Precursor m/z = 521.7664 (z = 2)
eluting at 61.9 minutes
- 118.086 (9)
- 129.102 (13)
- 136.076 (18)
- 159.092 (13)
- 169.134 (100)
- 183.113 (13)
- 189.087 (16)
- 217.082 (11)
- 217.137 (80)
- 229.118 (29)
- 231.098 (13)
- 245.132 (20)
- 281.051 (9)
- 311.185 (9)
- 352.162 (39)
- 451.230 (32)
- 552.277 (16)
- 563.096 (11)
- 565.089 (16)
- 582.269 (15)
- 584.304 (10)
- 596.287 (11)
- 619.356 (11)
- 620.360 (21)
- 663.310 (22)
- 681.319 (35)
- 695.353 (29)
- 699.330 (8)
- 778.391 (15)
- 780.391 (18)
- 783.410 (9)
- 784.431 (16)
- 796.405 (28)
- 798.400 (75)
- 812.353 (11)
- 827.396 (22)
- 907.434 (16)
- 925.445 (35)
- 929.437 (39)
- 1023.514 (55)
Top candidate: LMVDHVTEV - 0.99
PTMs: none
Share of listed intensity explained: 56%
Source protein: Steroid receptor RNA activator 1 (SRA1, Q9HD15)
Protein positions: 171-179
Organism: Homo sapiens
Peak annotations: 118.09 = y1; 584.30 = y5; 699.33 = y6; 798.40 = y7; 929.44 = y8; 245.13 = b2; 596.29 = b5; 695.35 = b6; 796.41 = b7; 925.45 = b8; 229.12 = y2-H2O; 681.32 = y6-H2O; 780.39 = y7-H2O; 778.39 = b7-H2O; 907.43 = b8-H2O; 217.14 = a2; 231.10 = internal TE; 352.16 = internal VDH; 451.23 = internal VDHV

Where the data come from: Material from Homo sapiens was analysed. Experimental condition: material: primary tumor tissue (rectum); clinical group: rectum adenocarcinoma; extract: HLA class I peptides (W6/32 immunoprecipitation). Was there a digestion step? No, the peptides were measured without protease treatment. MS/MS acquired on Orbitrap Ascend.